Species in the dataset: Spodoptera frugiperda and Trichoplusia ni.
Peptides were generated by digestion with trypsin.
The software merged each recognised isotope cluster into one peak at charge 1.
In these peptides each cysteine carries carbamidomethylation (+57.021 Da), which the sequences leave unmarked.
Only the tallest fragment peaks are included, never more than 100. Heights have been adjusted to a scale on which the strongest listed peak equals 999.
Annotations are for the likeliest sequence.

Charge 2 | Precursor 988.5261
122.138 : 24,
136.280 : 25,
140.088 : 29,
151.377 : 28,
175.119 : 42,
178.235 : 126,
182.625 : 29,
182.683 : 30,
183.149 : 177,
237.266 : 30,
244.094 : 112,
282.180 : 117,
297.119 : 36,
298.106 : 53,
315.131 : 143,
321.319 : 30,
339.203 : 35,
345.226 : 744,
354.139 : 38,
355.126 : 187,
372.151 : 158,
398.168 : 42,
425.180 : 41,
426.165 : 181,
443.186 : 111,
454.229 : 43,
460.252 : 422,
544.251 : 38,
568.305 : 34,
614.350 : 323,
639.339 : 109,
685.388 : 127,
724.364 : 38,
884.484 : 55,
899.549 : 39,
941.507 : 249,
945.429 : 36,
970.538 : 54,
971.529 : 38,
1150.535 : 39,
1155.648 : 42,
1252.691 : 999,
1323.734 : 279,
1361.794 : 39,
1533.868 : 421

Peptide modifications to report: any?
None to report.

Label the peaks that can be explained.
y6 at 614.350; y7 at 685.388; y9 at 884.484; y10 at 941.507; y12 at 1155.648; y13 at 1252.691; y14 at 1323.734; y16 at 1533.868; b2 at 244.094; b3 at 315.131; b4 at 372.151; b5 at 443.186; b8 at 724.364; b3-H2O at 297.119; b3-NH3 at 298.106; b4-H2O at 354.139; b4-NH3 at 355.126; b5-H2O at 425.180; b5-NH3 at 426.165; internal API at 282.180; internal GAPI at 339.203

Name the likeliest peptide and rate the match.
QDAGAPIAPTIGAQAPVEAAK, probability 99%